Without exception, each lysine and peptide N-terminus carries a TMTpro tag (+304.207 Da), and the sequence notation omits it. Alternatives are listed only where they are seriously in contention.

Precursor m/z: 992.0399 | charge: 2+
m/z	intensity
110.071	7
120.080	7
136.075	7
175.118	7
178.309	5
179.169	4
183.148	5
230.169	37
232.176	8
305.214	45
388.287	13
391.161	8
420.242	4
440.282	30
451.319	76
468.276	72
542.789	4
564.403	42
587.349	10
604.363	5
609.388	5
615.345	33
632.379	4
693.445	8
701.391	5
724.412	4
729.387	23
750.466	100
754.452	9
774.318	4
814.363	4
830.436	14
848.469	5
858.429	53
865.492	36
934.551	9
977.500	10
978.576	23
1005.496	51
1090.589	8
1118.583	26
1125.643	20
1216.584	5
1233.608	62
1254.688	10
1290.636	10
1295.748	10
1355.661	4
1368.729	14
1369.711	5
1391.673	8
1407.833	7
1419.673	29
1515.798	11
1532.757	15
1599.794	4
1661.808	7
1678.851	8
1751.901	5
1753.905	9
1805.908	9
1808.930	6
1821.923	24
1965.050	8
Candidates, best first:
  YFNEFLDGELK, 99%
PTMs: only the fixed ones
Calculated mass: 1982.0646 Da
Precursor error: +0.3 ppm
Matched intensity: 78%
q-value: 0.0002
Residues the ladder does not order: none
Fragment ions: y4 = 750.47 | y1 = 451.32 | b1 = 468.28 | b7 = 1233.61 | b4 = 858.43 | b5 = 1005.50 | whole tag = 305.21 | y2 = 564.40 | y5 = 865.49 | b2 = 615.35 | a1 = 440.28 | b9 = 1419.67 | b6 = 1118.58 | b3 = 729.39 | y6 = 978.58 | y7 = 1125.64 | b10 = 1532.76 | a4 = 830.44 | y9 = 1368.73 | y10 = 1515.80 | a5 = 977.50 | b8 = 1290.64 | y8 = 1254.69 | a2 = 587.35 | a6 = 1090.59 | y3 = 693.45 | a9 = 1391.67 | FNE internal = 391.16 | imm F = 120.08 | imm Y = 136.08 | a3 = 701.39 | b7-NH3 = 1216.58 | y5-NH3 = 848.47

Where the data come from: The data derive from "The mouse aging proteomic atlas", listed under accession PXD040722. The sample was taken from Mus musculus. Digestion was done with trypsin. Instrument = Orbitrap Fusion Lumos.